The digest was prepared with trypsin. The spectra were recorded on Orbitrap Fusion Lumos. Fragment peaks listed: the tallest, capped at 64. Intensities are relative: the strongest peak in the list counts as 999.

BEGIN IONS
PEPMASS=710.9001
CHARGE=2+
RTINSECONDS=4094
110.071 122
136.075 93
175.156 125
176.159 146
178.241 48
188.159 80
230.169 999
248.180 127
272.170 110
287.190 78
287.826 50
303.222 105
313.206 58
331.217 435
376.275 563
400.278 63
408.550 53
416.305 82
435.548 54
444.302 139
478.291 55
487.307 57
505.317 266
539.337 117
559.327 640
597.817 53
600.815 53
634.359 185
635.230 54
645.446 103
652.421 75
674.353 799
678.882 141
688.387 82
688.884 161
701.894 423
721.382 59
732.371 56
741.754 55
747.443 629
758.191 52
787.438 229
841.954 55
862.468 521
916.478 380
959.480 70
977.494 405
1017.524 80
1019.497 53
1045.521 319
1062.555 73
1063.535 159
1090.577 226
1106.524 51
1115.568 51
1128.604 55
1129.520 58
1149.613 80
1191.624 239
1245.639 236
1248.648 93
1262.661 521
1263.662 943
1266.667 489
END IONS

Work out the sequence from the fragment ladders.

With m/z 710.9001 and charge 2+, the precursor has a neutral mass of 1419.786 Da.

y fragments, read from the C-terminus, starting with one water and one proton (19.018):
y1 376.275: +357.257 = K(+229.16)
y2 505.317: +129.042 = E
y3 634.359: +129.042 = E
y4 747.443: +113.084 = L/I
y5 862.468: +115.025 = D
y6 977.494: +115.026 = D
y7 1090.577: +113.083 = L/I
Between the last y ion and the whole peptide (MH+): 330.22 = T with the terminal +229.16

b series, N-terminal end first, starting from the mass of a proton (1.007):
b1 331.217: +330.210 = T with the terminal +229.16
b2 444.302: +113.085 = L/I
b3 559.327: +115.025 = D
b4 674.353: +115.026 = D
b5 787.438: +113.085 = L/I
b6 916.478: +129.040 = E
b7 1045.521: +129.043 = E
From the last b ion to the whole peptide (MH+ - H2O): 357.26 = K(+229.16)

This spectrum was matched to [TMT6plex]-TIDDLEEK[TMT6plex], which has a computed mass of 1419.786 Da. These steps cannot tell L from I.

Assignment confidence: confident
Fragment matches:
376.275	y1
505.317	y2
634.359	y3
747.443	y4
862.468	y5
977.494	y6
1090.577	y7
331.217	b1
444.302	b2
559.327	b3
674.353	b4
787.438	b5
916.478	b6
1045.521	b7
487.307	y2-H2O
959.480	y6-H2O
303.222	a1
416.305	a2
1017.524	a7
701.894	precursor-H2O 2+
230.169	whole tag